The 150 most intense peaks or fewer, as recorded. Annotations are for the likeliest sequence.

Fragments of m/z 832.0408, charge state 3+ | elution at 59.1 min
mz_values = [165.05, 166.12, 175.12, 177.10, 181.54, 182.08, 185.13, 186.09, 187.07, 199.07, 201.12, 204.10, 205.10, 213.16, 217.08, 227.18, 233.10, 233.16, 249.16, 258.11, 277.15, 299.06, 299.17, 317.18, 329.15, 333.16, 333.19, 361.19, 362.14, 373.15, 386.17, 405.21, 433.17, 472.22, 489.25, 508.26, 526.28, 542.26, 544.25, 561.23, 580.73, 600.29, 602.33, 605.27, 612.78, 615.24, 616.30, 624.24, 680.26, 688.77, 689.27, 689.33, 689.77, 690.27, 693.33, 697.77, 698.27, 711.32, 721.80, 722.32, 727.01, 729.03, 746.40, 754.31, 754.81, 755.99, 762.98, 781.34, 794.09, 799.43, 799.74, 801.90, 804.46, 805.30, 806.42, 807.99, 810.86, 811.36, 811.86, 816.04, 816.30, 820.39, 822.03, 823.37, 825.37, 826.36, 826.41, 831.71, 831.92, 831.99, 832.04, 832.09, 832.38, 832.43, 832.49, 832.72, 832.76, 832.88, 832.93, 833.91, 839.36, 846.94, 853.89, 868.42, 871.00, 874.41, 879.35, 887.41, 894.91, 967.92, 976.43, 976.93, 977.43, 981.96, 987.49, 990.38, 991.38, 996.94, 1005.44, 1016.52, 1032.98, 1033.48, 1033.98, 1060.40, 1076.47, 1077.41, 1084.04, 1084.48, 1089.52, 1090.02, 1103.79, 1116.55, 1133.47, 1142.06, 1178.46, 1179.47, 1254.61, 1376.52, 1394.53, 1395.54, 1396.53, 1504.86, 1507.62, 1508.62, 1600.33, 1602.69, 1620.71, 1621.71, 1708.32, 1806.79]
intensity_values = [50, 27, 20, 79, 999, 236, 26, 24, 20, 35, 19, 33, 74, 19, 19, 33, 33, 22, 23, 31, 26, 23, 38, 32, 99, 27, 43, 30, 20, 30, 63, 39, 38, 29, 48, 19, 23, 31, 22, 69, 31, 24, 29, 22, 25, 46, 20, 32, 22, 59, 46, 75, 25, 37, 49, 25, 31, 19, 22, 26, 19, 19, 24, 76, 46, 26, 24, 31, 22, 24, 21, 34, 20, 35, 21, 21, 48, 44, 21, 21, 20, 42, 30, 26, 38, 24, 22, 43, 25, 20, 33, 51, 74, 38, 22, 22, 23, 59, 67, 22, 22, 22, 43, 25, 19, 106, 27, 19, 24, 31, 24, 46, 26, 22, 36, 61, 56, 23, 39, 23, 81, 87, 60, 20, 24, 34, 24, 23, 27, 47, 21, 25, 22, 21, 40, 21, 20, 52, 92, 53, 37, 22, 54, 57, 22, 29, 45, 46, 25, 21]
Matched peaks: 182.08 [y1], 233.10 [b2], 299.17 [int IGQ], 329.15 [y2], 333.16 [int GQF], 361.19 [int FGVG], 362.14 [b3], 386.17 [y3], 433.17 [b4], 542.26 [y5], 561.23 [b5], 689.33 [y6], 805.30 [b7], 826.36 [parent-17^3+], 832.04 [parent^3+], 832.38 [parent^3+ M+1], 874.41 [y8], 987.49 [y9], 990.38 [b9], 991.38 [b9 M+1], 1077.41 [b10], 1178.46 [b11], 1179.47 [b11 M+1], 1376.52 [b13-18], 1394.53 [b13], 1395.54 [b13 M+1], 1396.53 [b13 M+2], 1507.62 [b14], 1508.62 [b14 M+1], 1602.69 [b15-18], 1620.71 [b15], 1621.71 [b15 M+1]
Assignment: MTEAQEDGQSTSELIGQFGVGFY
Confidence: very high
Calculated monoisotopic mass: 2493.1006 Da | Precursor mass error: -0.0 ppm | Explained intensity: 27% | Bonds covered: 16 of 22 | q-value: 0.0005 | Protein match: Endoplasmin (HSP90B1, P14625) | Residues: 178-200 | Order not shown by the fragments: M1-T2, E6-D7, G8-Q9, S12-E13, G16-Q17, G19-V20

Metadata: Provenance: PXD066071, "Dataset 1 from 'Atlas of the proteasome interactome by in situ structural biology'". The sample analysed here came from Homo sapiens. Experimental condition: treatment: in situ SDA crosslinking with UV; fraction: SEC fraction 6. The peptides result from digestion with trypsin. These spectra were measured on Orbitrap Eclipse.